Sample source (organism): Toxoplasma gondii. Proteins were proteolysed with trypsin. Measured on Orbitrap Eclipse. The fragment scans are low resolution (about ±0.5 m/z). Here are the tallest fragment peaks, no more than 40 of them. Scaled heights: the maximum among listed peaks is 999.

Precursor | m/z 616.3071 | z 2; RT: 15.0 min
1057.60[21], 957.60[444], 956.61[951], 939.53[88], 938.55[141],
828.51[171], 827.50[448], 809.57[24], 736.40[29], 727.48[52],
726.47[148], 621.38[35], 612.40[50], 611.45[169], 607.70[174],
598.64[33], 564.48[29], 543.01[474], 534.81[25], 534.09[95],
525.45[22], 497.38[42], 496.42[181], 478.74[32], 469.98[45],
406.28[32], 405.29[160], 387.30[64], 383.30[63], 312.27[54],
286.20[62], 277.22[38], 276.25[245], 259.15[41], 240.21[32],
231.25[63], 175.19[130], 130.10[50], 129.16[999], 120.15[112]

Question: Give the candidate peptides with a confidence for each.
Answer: FKETDDLAHR
Match probability: 99%

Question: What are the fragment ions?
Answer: y8 at 956.61; y9^2+ at 543.01; y7 at 827.50; y8 13C at 957.60; b2 at 276.25; y4 at 496.42; prec-H2O^2+ at 607.70; y7 13C at 828.51; y5 at 611.45; b3 at 405.29; y6 at 726.47; y8-H2O at 938.55; y1 at 175.19; y9-H2O^2+ at 534.09; b3-H2O at 387.30; y3 at 383.30; y2 at 312.27; y6 13C at 727.48; y5 13C at 612.40; y4 13C at 497.38; b2-NH3 at 259.15; b5 at 621.38; b3 13C at 406.28; y8^2+ at 478.74; b6 at 736.40; y7-H2O at 809.57; b9 at 1057.60